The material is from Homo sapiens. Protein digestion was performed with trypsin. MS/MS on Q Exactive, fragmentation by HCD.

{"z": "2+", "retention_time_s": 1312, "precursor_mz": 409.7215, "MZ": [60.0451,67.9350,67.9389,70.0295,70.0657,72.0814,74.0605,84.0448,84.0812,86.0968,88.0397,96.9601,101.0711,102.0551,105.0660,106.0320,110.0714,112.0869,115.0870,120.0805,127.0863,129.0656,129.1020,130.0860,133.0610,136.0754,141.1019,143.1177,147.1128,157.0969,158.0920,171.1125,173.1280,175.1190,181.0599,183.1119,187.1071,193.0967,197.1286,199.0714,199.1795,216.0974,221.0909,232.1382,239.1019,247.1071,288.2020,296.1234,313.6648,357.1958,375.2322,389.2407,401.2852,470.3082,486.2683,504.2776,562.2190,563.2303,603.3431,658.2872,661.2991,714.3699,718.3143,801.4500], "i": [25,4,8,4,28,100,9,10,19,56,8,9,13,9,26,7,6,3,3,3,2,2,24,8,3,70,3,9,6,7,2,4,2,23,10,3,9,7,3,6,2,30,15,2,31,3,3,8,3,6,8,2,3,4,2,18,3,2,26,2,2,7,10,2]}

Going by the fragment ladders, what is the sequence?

Charge 2+ and m/z 409.7215 put the neutral mass of the precursor at 817.428 Da.

y ladder, starting at 19.018 for water plus a proton, read from the C-terminus:
y1 175.1190: +156.1012 = R
y2 288.2020: +113.0830 = L/I
y3 375.2322: +87.0302 = S
y4 504.2776: +129.0454 = E
y5 603.3431: +99.0655 = V
From the last y ion up to MH+: 215.09 = tentatively N + T, or Q + S, order unknown

So far the sequence reads [215.09]VESLR, with masses in place of the unread parts. Leu and Ile weigh the same, so both are written L.

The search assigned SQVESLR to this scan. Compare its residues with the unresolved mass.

215.09 Da is SQ, whose residues add up to 215.091.
Whole peptide: calculated 817.429 Da, measured 817.428.

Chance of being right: 0.98
Assigned peaks:
| m/z | ion |
|---|---|
| 175.1190 | y1 |
| 288.2020 | y2 |
| 375.2322 | y3 |
| 504.2776 | y4 |
| 603.3431 | y5 |
| 216.0974 | b2 |
| 158.0920 | y1-NH3 |
| 486.2683 | y4-H2O |
| 714.3699 | y6-NH3 |
| 357.1958 | y6-H2O 2+ |
| 199.0714 | b2-NH3 |
| 60.0451 | a1 |
| 72.0814 | immonium V |
| 84.0448 | immonium E-H2O |
| 86.0968 | immonium L/I |
| 101.0711 | immonium Q |
| 102.0551 | immonium E |
| 112.0869 | immonium R-NH3 |